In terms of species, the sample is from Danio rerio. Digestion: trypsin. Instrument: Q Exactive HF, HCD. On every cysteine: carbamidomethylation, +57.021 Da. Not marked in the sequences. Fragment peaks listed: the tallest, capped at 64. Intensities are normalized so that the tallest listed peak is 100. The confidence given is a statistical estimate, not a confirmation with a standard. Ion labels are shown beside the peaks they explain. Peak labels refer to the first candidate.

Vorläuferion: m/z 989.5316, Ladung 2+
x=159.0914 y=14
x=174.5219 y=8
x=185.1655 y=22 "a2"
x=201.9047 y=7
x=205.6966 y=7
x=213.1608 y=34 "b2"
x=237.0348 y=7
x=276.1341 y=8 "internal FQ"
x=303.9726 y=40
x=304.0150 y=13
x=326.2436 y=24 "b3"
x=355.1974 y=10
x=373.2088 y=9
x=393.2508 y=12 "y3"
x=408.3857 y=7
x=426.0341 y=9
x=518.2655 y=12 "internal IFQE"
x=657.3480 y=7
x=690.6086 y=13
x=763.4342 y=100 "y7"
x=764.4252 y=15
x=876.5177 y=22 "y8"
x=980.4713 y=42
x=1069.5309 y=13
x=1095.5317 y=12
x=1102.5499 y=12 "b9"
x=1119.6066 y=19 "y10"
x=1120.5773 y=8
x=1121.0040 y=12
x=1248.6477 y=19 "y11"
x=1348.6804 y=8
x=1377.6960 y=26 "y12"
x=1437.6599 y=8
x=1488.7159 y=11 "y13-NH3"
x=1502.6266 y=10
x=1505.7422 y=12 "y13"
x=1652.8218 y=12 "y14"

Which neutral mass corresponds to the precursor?
It comes to 1977.049 Da, via (m/z − 1.00728) × 2.

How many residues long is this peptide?
Residues: 17.

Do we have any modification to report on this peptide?
No modifications to list.

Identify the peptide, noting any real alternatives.
VLIFQEENEIPSSVFVK (0.99)

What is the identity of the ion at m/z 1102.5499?
m/z 1102.5499 = b9; the first 9 residues (VLIFQEENE), charge 1+.

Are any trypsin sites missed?
No missed sites.

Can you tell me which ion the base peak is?
The ion y7 accounts for m/z 763.4342: the last 7 residues (PSSVFVK), charge 1+.

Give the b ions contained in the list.
b2, b3 and b9.